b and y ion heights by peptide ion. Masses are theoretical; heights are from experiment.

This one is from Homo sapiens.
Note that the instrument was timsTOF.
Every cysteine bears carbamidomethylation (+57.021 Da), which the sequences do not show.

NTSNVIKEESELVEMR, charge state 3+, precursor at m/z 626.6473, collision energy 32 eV
216.098 | 559 <b2>; 435.202 | 421 <y3>; 516.241 | 665 <b5>; 534.270 | 756 <y4>; 625.308 | 1000 <y10++>; 647.354 | 243 <y5>; 681.850 | 368 <y11++>; 731.385 | 368 <y12++>
757.420 | 421 <b7>; 776.397 | 585 <y6>; 831.922 | 579 <y14++>; 863.429 | 526 <y7>; 886.463 | 257 <b8>; 992.472 | 408 <y8>; 1121.514 | 290 <y9>

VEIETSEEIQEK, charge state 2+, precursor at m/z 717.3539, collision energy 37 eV
646.341 | 739 <y5>; 862.415 | 478 <y7>; 963.463 | 1000 <y8>; 1092.505 | 196 <y9>; 1205.590 | 402 <y10>

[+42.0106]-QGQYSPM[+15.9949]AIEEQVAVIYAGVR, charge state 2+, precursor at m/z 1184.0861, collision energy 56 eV
331.209 | 182 <y3>; 402.246 | 372 <y4>; 565.309 | 752 <y5>; 606.252 | 554 <b5>; 678.393 | 1000 <y6>; 777.462 | 388 <y7>; 848.499 | 570 <y8>; 947.567 | 463 <y9>
1075.626 | 397 <y10>; 1204.668 | 595 <y11>; 1333.711 | 372 <y12>; 1517.832 | 314 <y14>

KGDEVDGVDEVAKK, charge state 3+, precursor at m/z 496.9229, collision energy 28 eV
345.195 | 792 <y6++>; 346.245 | 356 <y3>; 445.313 | 635 <y4>; 530.288 | 696 <y10++>; 574.356 | 583 <y5>; 689.383 | 1000 <y6>; 701.310 | 722 <b7>; 800.378 | 522 <b8>
845.473 | 183 <y8>; 960.500 | 748 <y9>

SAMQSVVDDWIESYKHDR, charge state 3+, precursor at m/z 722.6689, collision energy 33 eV
290.117 | 400 <b3>; 427.205 | 439 <y3>; 505.208 | 494 <b5>; 555.300 | 244 <y4>; 617.304 | 578 <y9++>; 674.818 | 472 <y10++>; 718.363 | 261 <y5>; 732.331 | 395 <y11++>
781.865 | 533 <y12++>; 805.395 | 306 <y6>; 831.400 | 739 <y13++>; 874.916 | 1000 <y14++>; 938.930 | 594 <b16++>; 938.945 | 683 <y15++>; 1004.465 | 389 <y16++>; 1233.601 | 261 <y9>
1463.655 | 272 <y11>

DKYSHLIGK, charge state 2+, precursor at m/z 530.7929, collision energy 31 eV
317.218 | 647 <y3>; 407.193 | 1000 <b3>; 430.302 | 517 <y4>; 567.361 | 565 <y5>; 631.283 | 762 <b5>; 654.393 | 558 <y6>; 744.367 | 664 <b6>; 817.457 | 467 <y7>
857.452 | 623 <b7>; 914.473 | 656 <b8>

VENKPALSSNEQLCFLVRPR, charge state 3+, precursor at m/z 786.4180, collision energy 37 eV
343.161 | 621 <b3>; 471.256 | 1000 <b4>; 527.341 | 524 <y4>; 530.808 | 786 <y8++>; 568.309 | 359 <b5>; 639.346 | 538 <b6>; 752.430 | 448 <b7>; 787.494 | 386 <y6>
803.412 | 724 <y13++>; 859.954 | 317 <y14++>; 895.473 | 607 <y15++>; 943.999 | 973 <y16++>; 1008.046 | 448 <y17++>; 1043.541 | 421 <b18++>; 1065.068 | 365 <y18++>

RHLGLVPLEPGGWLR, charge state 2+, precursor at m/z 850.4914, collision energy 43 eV
407.251 | 324 <b3>; 676.425 | 441 <b6>; 685.378 | 1000 <y6>; 886.562 | 287 <b8>; 1015.605 | 681 <b9>; 1024.557 | 149 <y9>; 1543.874 | 176 <y14>

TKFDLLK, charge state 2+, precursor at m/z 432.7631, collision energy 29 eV
373.281 | 547 <y3>; 488.308 | 623 <y4>; 605.329 | 255 <b5>; 635.376 | 1000 <y5>; 718.413 | 443 <b6>; 763.471 | 547 <y6>